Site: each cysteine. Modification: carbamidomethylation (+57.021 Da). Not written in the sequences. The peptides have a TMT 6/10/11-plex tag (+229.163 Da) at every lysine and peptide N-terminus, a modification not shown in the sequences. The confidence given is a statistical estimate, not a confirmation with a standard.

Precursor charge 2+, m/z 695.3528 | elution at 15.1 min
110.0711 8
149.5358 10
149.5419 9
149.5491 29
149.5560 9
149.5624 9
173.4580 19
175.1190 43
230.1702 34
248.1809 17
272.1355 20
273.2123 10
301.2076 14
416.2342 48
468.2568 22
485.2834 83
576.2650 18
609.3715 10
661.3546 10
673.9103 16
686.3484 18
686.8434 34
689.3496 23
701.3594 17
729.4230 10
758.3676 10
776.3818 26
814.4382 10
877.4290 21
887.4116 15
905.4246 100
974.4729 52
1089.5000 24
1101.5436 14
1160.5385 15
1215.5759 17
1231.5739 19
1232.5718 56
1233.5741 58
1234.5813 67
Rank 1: ADCISEPVNR, 99%
Monoisotopic mass: 1388.6921 Da | Precursor error: -0.8 ppm | Matched intensity: 64% | Bonds covered: 8 of 9 | Measured neutral mass: 1388.691 Da | Cleavage: one end was not made by the enzyme
Identified fragments:
m/z 175.1190: y1
m/z 230.1702: whole tag
m/z 272.1355: y2-17
m/z 273.2123: a1
m/z 301.2076: b1
m/z 416.2342: b2
m/z 468.2568: y4-17
m/z 485.2834: y4
m/z 576.2650: b3
m/z 661.3546: a4
m/z 686.3484: parent-18^2
m/z 686.8434: parent-17^2
m/z 689.3496: b4
m/z 701.3594: y6
m/z 758.3676: b5-18
m/z 776.3818: b5
m/z 814.4382: y7
m/z 877.4290: a6
m/z 887.4116: b6-18
m/z 905.4246: b6
m/z 974.4729: y8
m/z 1089.5000: y9
m/z 1101.5436: b8

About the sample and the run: This one is from Homo sapiens. The sample: material: sperm from semen; clinical group: normal. Digestion of the proteins employed trypsin. Instrument and fragmentation method: Orbitrap Fusion, HCD.